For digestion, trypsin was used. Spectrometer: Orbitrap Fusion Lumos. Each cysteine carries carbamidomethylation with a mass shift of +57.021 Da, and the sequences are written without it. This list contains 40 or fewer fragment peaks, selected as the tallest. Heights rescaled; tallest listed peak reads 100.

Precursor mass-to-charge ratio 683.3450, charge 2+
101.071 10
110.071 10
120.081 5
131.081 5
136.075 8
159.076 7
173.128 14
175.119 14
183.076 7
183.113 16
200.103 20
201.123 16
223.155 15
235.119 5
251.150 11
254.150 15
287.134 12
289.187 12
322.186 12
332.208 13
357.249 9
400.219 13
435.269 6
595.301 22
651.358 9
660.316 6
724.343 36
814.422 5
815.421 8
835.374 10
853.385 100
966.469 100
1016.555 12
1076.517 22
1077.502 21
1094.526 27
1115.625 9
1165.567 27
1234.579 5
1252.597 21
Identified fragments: imm Q 101.071; imm F 120.081; int(SA-CO) 131.081; int(SA) 159.076; a2 173.128; y1 175.119; b2-H2O 183.113; int(AQ) 200.103; b2 201.123; b3-H2O 254.150; int(SAQ) 287.134; y2 322.186; b4 400.219; y3 435.269; y4 595.301; y5 724.343; y6-H2O 835.374; y6 853.385; y7 966.469; y8-H2O 1076.517; y8-NH3 1077.502; y8 1094.526; y9 1165.567; y10-H2O 1234.579; y10 1252.597
Putative IDs: {"LSAQIEECIFR": "firm, 99%"}
Modifications: only the fixed ones; Theoretical neutral mass: 1364.6758 Da; Precursor mass error: -0.3 ppm; Matched intensity: 80%; Cleavages seen: 10 of 10; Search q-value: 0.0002; Neutral mass: 1364.675 Da